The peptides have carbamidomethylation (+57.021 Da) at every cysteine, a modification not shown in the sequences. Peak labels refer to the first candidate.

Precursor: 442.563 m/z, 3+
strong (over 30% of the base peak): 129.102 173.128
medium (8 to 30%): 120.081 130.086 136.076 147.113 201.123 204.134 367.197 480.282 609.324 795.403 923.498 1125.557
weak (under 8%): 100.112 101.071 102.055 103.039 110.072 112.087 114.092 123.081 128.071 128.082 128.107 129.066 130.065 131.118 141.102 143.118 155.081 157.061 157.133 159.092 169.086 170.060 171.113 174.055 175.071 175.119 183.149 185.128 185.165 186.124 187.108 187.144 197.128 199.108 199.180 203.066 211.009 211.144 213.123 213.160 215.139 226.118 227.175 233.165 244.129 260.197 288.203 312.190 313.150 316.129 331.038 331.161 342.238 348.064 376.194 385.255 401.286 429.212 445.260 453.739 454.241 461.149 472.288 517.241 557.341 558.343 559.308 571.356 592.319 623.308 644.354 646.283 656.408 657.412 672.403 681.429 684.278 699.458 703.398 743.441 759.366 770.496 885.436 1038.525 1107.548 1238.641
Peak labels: y1 +K at 147.113; y2 +G at 204.134; y3 +Y at 367.197; y4 +I at 480.282; y5 +E at 609.324; y6 +W at 795.403; y7 +K at 923.498; y8 +D at 1038.525; y9 +S at 1125.557; y10 +L at 1238.641; b2 +SL at 201.123; y1-H2O at 129.102; y1-NH3 at 130.086; y2-H2O at 186.124; y2-NH3 at 187.108; y7-NH3++ at 453.739; y9-H2O at 1107.548; a2 at 173.128; SD-CO internal at 175.071; SD internal at 203.066; DK internal at 244.129; SDK-H2O internal at 313.150; WE internal at 316.129; SDK internal at 331.161; WEI internal at 429.212; SDKW internal at 517.241; E immonium at 102.055; Y immonium at 136.076; W immonium at 159.092; y7-NH3++ isotope at 454.241
Peptide candidates:
* SLSDKWEIYGK 0.99
Modified residues: none
Elemental formula: C61H92N14O19
Theoretical neutral mass: 1324.6663 Da
Matched intensity: 62%
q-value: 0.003
Observed mass: 1324.667 Da
Specificity: one end was not made by the enzyme
Stretches of unproven order: none

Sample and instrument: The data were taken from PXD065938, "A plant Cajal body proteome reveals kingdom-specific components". Sample organism: Nicotiana benthamiana. Recorded for this sample: material: leaf; extract: streptavidin-enriched biotinylated proteins; treatment: biotin labelling; method: Q Exactive HF, top7; pooled peak list. Enzyme used for proteolysis: trypsin. Charge deconvolution was applied to those fragments whose charge was readable.